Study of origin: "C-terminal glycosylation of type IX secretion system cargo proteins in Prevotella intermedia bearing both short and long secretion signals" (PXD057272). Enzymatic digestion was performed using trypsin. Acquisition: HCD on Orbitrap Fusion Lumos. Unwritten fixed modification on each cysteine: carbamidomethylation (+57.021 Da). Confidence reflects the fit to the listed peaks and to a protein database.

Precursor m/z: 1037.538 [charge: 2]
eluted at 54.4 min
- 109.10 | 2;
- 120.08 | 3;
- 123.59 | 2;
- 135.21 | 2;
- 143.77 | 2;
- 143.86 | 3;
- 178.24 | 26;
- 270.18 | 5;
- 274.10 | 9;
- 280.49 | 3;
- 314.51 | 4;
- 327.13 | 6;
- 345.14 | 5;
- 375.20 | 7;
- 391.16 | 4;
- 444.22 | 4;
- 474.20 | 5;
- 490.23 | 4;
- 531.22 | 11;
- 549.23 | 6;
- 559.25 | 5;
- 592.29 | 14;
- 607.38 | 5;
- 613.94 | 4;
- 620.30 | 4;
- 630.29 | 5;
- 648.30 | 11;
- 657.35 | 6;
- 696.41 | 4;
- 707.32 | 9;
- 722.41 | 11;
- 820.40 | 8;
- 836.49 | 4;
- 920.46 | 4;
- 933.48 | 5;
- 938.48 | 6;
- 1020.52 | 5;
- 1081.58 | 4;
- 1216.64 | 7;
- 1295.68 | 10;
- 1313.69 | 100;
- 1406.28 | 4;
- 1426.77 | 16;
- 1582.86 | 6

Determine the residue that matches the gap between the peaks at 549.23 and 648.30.
A difference of 99.07 is observed; it matches valine (V), residue mass 99.07.

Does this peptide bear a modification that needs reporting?
Modifications to report: none.

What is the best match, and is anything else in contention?
SADAFGVLPPVSILDSEQTK
How sure: 0.99

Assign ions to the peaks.
592.29 (y5), 707.32 (y6), 820.40 (y7), 933.48 (y8), 1020.52 (y9), 1216.64 (y11), 1313.69 (y12), 657.35 (y12(2+)), 1426.77 (y13), 1582.86 (y15), 274.10 (b3), 345.14 (b4), 549.23 (b6), 648.30 (b7), 1295.68 (y12-H2O), 327.13 (b4-H2O), 474.20 (b5-H2O), 531.22 (b6-H2O), 630.29 (b7-H2O), 620.30 (a7), 270.18 (GVL internal), 375.20 (AFGV internal), 391.16 (DAFG internal), 607.38 (PPVSIL internal), 120.08 (immonium F)

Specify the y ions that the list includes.
y5, y6, y7, y8, y9, y11, y12, y13 and y15.

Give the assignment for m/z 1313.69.
The ion at m/z 1313.69 is y12, corresponding to the last 12 residues (PPVSILDSEQTK), charge 1+.

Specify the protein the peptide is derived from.
Phosphoenolpyruvate carboxykinase (ATP) (pckA, A0A2D3L7E1), residues 358 to 377.